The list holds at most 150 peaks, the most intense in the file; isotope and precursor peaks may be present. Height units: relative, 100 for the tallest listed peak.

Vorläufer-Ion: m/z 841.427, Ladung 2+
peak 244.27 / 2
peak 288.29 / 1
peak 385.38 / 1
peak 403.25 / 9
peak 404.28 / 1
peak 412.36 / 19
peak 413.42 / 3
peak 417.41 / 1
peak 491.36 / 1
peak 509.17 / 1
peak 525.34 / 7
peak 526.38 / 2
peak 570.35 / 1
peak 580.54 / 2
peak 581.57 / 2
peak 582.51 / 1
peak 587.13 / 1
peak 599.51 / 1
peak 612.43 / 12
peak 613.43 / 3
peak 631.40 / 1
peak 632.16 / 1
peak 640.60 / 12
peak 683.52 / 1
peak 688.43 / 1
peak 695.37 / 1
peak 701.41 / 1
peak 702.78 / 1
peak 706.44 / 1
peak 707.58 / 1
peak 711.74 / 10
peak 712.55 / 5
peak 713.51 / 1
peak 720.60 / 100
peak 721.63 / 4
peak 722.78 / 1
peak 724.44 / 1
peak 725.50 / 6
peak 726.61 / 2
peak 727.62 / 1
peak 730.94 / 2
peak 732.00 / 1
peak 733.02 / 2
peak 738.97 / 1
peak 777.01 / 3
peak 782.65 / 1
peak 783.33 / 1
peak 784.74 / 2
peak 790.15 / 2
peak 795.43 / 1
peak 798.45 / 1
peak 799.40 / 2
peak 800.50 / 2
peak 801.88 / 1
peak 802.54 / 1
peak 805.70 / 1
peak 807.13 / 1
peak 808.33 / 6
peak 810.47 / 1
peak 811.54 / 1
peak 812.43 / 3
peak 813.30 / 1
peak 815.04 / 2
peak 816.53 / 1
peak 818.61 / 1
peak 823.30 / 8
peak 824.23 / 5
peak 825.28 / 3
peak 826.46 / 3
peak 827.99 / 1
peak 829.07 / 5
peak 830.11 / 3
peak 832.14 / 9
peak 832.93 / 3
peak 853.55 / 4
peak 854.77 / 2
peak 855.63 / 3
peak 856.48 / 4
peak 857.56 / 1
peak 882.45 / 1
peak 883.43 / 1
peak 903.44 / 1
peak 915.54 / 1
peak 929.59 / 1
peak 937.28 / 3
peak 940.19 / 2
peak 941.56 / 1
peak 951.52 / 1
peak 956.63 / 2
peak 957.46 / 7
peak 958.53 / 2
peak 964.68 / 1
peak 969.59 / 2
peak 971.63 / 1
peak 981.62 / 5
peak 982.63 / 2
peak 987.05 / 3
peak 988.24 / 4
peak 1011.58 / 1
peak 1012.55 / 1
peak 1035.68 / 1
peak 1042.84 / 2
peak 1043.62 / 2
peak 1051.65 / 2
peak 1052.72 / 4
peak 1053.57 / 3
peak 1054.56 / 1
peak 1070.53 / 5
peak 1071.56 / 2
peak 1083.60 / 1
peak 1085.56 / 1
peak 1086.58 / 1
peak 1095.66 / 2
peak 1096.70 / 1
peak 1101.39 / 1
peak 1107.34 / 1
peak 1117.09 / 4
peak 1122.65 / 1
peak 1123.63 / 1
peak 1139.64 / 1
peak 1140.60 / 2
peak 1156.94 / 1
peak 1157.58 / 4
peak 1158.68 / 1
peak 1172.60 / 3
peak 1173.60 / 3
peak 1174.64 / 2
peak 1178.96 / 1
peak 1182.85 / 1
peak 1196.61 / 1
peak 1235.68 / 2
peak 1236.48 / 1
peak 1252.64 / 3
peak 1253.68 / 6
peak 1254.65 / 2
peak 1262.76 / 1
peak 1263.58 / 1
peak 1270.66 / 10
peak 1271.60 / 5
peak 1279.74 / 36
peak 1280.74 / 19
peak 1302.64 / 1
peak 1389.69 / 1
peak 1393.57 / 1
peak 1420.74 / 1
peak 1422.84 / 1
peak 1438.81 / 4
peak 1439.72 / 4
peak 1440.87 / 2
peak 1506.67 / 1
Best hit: LEC[+57.0215]PSNQQLSLPAPK
P(correct): 90%
Chemical formula: C72H120N20O24S | Theoretical neutral mass: 1680.8505 Da
Explained peaks: b3 (403.25) | b3 isotope (404.28) | y4 (412.36) | y4 isotope (413.42) | y5 (525.34) | y5 isotope (526.38) | y6 (612.43) | y6 isotope (613.43) | y12++ (640.60) | y13++ (720.60) | y7 (725.50) | y7 isotope (726.61) | b7-NH3 (812.43) | b7-NH3 isotope (813.30) | precursor-H2O++ (832.14) | y8 (853.55) | b8 (957.46) | b8 isotope (958.53) | y9 (981.62) | y9 isotope (982.63) | b9 (1070.53) | b9 isotope (1071.56) | y10 (1095.66) | y10 isotope (1096.70) | b10 (1157.58) | b10 isotope (1158.68) | b11-H2O (1252.64) | b11-NH3 (1253.68) | b11-NH3 isotope (1254.65) | b11 (1270.66) | b11 isotope (1271.60) | y12 (1279.74) | y12 isotope (1280.74) | b13 (1438.81) | y13 (1439.72) | y13 isotope (1440.87)

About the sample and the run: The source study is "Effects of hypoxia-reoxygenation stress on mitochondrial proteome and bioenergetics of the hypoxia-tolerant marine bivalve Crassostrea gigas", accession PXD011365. Organism(s): Magallana gigas. Digestion of the proteins employed trypsin. Peptides were fragmented with CID. Expect fragment mass errors of up to 0.5 m/z.